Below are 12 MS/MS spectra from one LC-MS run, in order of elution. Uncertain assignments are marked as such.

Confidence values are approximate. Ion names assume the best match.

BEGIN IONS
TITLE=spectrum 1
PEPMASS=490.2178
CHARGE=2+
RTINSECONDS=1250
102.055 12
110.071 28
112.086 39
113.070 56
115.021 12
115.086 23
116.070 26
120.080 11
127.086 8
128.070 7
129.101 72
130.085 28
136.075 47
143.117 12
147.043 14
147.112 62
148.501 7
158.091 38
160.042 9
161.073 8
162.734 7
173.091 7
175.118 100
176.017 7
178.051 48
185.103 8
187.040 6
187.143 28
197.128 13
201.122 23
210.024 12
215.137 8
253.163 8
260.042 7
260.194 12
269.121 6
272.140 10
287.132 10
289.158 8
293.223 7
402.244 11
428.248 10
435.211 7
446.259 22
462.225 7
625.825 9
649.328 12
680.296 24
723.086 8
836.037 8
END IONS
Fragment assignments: -
ID: no peptide assigned
Observed mass: 978.421 Da

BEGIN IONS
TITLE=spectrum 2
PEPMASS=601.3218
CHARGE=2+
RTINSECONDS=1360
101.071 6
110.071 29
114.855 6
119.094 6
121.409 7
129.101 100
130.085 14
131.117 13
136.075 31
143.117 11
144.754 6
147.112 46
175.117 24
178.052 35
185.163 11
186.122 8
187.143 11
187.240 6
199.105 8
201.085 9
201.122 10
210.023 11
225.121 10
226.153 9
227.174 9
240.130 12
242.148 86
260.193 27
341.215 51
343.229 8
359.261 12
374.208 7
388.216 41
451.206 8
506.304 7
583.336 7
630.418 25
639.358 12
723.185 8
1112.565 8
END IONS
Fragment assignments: -
ID: no peptide assigned
Observed mass: 1200.629 Da

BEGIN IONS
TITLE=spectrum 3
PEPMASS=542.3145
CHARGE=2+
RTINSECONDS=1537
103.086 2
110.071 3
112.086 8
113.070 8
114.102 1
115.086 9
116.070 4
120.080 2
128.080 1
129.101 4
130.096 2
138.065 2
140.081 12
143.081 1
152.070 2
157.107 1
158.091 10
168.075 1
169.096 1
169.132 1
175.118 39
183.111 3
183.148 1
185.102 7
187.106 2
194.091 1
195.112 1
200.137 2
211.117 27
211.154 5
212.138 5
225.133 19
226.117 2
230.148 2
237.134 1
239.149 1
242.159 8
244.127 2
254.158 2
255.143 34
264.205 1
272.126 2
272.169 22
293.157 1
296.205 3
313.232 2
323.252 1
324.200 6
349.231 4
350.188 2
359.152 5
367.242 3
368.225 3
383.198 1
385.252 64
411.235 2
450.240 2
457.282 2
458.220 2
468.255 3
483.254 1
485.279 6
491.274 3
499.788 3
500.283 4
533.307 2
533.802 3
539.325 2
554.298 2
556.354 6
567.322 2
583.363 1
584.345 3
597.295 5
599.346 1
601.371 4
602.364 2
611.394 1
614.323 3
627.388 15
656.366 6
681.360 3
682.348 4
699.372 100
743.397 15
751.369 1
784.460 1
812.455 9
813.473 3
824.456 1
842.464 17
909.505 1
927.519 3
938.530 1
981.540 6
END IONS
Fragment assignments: -
ID: unidentified
Observed mass: 1082.614 Da

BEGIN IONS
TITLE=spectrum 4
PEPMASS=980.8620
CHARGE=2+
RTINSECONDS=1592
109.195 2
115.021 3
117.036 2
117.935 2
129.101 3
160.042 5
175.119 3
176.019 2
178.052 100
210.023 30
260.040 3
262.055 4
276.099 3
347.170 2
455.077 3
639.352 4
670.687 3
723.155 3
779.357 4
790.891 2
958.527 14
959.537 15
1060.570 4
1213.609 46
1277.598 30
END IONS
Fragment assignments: -
ID: unidentified
Observed mass: 1959.709 Da

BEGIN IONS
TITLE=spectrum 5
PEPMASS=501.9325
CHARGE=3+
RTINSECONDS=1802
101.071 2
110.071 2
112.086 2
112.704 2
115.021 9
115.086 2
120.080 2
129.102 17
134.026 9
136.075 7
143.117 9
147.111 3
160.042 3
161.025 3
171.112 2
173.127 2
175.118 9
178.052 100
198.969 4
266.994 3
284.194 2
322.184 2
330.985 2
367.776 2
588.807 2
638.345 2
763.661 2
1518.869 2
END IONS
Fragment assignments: -
ID: none found
Observed mass: 1502.776 Da

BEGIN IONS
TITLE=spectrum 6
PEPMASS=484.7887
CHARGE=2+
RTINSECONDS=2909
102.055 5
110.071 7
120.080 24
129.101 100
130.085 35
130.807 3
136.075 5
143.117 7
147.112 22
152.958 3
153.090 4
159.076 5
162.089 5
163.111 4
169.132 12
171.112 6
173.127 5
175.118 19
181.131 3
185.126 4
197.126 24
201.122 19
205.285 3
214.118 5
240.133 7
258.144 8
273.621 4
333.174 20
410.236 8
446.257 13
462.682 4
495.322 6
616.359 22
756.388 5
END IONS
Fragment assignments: 147.112 (y1 +K), 333.174 (y3 +GE), 446.257 (y4 +L), 616.359 (y6 +GI), 410.236 (b4), 129.101 (y1-H2O), 130.085 (y1-NH3), 258.144 (y2-H2O), 197.126 (a2), 102.055 (E immonium)
ID: (pyro)-QIKGILGEK
Certainty: probable, 90%
PTMs: cyclisation to pyroglutamate on the N-terminus
Elemental formula: C44H77N11O13
Backbone bonds with an ion: 5 of 8
Observed mass: 967.563 Da

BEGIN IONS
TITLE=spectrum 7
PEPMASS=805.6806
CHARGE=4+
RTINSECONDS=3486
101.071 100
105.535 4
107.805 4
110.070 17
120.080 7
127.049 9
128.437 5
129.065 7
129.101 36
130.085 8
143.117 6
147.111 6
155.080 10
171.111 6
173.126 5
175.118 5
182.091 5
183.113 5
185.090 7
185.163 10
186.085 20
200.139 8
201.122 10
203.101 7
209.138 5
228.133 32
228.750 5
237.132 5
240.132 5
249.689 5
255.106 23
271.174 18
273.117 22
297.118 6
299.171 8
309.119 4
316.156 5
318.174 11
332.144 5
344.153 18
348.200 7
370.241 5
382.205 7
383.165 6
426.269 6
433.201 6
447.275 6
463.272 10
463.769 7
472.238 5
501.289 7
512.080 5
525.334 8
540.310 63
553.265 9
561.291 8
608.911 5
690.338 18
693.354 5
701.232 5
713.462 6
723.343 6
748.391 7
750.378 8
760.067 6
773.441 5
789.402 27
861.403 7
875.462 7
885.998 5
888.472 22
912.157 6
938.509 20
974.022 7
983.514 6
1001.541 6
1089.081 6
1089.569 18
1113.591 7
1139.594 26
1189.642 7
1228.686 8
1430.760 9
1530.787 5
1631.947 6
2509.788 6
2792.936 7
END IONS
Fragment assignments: -
ID: unassigned
Observed mass: 3218.693 Da

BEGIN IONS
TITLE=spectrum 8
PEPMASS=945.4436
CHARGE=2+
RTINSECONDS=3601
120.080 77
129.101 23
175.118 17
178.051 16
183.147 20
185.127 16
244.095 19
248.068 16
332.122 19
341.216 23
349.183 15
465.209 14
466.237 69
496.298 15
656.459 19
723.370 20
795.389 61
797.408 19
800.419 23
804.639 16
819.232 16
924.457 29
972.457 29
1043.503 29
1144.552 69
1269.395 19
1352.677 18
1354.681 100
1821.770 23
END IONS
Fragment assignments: 175.118 (y1 +R), 800.419 (y6), 972.457 (y8 +GD), 1043.503 (y9 +A), 1144.552 (y10 +T), 1354.681 (y12 +PL), 332.122 (b3-H2O), 120.080 (F immonium)
ID: FSDGEPLTAGDVVYTYR
Certainty: probable, 90%
PTMs: none
Elemental formula: C85H124N20O29
Backbone bonds with an ion: 6 of 16
Observed mass: 1888.873 Da

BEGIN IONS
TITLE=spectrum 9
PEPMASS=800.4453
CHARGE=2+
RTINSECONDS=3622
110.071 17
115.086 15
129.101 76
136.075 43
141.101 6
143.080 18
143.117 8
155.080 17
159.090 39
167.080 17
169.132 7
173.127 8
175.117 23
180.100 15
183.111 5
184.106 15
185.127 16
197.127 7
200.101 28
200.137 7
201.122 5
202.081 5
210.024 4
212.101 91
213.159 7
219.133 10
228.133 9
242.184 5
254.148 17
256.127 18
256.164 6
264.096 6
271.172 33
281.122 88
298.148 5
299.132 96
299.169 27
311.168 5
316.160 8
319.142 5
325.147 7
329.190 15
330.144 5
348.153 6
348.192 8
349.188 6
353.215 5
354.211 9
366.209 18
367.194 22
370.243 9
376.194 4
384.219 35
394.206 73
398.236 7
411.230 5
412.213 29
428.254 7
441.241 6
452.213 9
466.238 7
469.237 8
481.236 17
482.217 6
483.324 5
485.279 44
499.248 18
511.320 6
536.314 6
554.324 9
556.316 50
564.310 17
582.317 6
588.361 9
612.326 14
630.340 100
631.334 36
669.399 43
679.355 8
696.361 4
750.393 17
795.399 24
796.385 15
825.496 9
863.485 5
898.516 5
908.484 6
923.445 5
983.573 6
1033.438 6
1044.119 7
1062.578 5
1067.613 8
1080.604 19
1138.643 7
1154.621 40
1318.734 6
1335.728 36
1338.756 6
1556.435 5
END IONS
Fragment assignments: 175.117 (y1 +R), 485.279 (b4), 556.316 (b5 +A), 669.399 (b6 +L), 825.496 (b7 +R)
ID: RQVTALRAELAESR
Certainty: favoured, 70%
Observed mass: 1598.876 Da

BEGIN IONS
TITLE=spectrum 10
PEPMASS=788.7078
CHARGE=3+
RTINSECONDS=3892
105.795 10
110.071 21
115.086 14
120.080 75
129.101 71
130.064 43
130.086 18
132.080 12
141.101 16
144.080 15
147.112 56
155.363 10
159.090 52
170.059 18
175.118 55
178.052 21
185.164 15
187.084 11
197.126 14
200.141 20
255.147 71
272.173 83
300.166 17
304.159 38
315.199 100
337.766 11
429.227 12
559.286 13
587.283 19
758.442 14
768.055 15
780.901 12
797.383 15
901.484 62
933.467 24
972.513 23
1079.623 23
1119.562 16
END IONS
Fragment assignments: 147.112 (y1 +K), 315.199 (y3 +PA), 901.484 (y8), 972.513 (y9 +A), 1119.562 (y10 +F), 300.166 (b2 +WL), 129.101 (y1-H2O), 130.086 (y1-NH3), 272.173 (a2), 120.080 (F immonium), 159.090 (W immonium)
ID: WLTDQQC(cam)ANGAFAPFRADPAK
Certainty: probable, 90%
PTMs: carbamidomethylation on C7
Elemental formula: C105H154N30O31S
Backbone bonds with an ion: 6 of 20
Observed mass: 2363.102 Da

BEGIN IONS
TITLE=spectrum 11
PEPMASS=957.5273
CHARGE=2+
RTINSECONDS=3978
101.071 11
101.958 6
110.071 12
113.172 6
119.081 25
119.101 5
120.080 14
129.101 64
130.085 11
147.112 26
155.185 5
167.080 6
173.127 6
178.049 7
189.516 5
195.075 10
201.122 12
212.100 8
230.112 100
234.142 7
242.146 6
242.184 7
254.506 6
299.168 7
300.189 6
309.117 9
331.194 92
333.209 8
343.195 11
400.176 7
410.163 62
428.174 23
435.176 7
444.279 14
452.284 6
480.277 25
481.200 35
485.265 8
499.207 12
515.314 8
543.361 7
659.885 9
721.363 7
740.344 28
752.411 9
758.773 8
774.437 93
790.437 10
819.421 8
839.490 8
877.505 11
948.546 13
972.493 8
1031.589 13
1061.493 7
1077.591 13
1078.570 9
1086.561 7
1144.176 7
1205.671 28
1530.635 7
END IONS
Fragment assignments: -
ID: unknown
Observed mass: 1913.040 Da

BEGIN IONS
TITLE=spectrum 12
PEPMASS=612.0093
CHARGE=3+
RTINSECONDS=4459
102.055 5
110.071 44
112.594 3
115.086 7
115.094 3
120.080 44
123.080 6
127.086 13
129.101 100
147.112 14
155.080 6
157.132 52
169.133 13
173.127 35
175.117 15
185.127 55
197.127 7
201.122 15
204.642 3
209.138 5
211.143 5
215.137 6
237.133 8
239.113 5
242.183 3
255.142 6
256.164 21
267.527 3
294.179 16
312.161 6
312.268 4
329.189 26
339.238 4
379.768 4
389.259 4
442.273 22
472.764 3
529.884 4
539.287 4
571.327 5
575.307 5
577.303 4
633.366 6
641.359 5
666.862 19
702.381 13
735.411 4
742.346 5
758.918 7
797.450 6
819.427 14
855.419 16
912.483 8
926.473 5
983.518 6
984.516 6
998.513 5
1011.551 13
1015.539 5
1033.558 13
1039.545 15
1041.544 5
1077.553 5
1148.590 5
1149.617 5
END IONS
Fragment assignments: -
ID: not identified
Observed mass: 1833.006 Da

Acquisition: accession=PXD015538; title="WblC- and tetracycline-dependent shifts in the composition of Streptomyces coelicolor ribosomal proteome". Source organism: Streptomyces coelicolor A3(2). The study tests whether the antibiotic-responsive transcription factor WblC (WhiB7) changes the protein composition of ribosomes during tetracycline stress in Streptomyces coelicolor. 70S ribosome fractions from untreated wild type, tetracycline-treated wild type and tetracycline-treated ΔwblC cells were compared by label-free quantitative proteomics. The sample: strain: A3(2); material: 70S ribosome fraction; genotype: wblC deletion mutant; treatment: tetracycline; dose: 0.25 µg/ml; time: 2 h. Enzymatic digestion was performed using trypsin. The instrument was Q Exactive, and the fragmentation method was HCD.